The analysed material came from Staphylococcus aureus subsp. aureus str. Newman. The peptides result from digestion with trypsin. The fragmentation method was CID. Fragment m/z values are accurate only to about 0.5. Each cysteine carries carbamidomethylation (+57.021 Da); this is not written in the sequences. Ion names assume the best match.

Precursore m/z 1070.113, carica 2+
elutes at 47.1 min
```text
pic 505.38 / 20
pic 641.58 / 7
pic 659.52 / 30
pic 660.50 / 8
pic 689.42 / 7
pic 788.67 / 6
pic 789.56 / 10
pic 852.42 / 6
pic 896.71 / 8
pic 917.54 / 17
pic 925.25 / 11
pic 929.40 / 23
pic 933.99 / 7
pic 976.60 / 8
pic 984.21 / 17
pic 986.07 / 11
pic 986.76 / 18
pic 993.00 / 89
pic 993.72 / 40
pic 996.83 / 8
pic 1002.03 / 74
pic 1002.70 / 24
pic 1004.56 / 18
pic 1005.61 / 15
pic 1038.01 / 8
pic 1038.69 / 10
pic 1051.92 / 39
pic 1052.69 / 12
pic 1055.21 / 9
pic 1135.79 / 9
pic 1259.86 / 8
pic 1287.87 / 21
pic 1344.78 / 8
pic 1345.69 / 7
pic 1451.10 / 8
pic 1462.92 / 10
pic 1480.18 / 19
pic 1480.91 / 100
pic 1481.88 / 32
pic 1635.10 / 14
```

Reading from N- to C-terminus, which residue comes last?
Lysine, written K.

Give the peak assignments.
m/z 659.52: y_6
m/z 1038.69: y_9
m/z 1135.79: y_10
m/z 1635.10: y_15
m/z 986.07: y_18++
m/z 505.38: b_5
m/z 689.42: b_7
m/z 917.54: b_9
m/z 1004.56: b_10
m/z 1344.78: b_13
m/z 1480.91: b_14
m/z 789.56: b_15++
m/z 896.71: b_17++
m/z 925.25: b_18++
m/z 993.00: b_19++
m/z 641.58: y_6-H2O
m/z 1462.92: b_14-H2O
m/z 976.60: a_10
m/z 1259.86: a_12
m/z 660.50: y_6 isotope
m/z 1345.69: b_13 isotope
m/z 1481.88: b_14 isotope

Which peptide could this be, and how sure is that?
APIGR[+10.0083]PSPMSPWGK[+8.0142]PTLGK[+8.0142]K[+8.0142] (0.99)

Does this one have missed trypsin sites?
Count: 0.